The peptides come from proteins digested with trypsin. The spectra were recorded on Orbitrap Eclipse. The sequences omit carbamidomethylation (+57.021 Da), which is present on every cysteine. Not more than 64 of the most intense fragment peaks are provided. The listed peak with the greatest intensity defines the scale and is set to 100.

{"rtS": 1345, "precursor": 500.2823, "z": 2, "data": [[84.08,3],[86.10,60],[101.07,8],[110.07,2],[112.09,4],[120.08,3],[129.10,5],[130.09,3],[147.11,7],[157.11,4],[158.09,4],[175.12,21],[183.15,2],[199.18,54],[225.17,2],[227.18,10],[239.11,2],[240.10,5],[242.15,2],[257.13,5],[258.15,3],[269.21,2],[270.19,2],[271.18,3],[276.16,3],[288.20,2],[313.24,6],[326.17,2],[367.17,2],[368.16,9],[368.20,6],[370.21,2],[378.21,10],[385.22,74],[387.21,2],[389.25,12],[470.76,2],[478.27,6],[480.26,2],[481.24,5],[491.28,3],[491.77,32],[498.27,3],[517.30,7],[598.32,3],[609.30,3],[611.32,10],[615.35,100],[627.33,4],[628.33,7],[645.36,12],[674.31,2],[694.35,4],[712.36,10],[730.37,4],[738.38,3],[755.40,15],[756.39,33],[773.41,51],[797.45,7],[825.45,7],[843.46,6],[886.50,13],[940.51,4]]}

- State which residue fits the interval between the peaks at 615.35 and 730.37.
  The difference is 115.02, which corresponds to aspartate (D), residue mass 115.03.

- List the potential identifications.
  RLDPETLR - 99%

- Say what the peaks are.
  86.10 (L/I immonium) | 112.09 (R-NH3 immonium) | 157.11 (y1-H2O) | 158.09 (y1-NH3) | 175.12 (y1) | 270.19 (b2) | 271.18 (y2-NH3) | 288.20 (y2) | 326.17 (internal-LDP) | 368.20 (b3-NH3) | 385.22 (b3) | 389.25 (y3) | 491.28 (parent-H2O 2+) | 491.77 (parent-NH3 2+) | 598.32 (y5-NH3) | 611.32 (b5) | 615.35 (y5) | 694.35 (b6-H2O) | 712.36 (b6) | 730.37 (y6) | 797.45 (a7) | 825.45 (b7) | 843.46 (y7)

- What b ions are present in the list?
  b2, b3, b5, b6 and b7.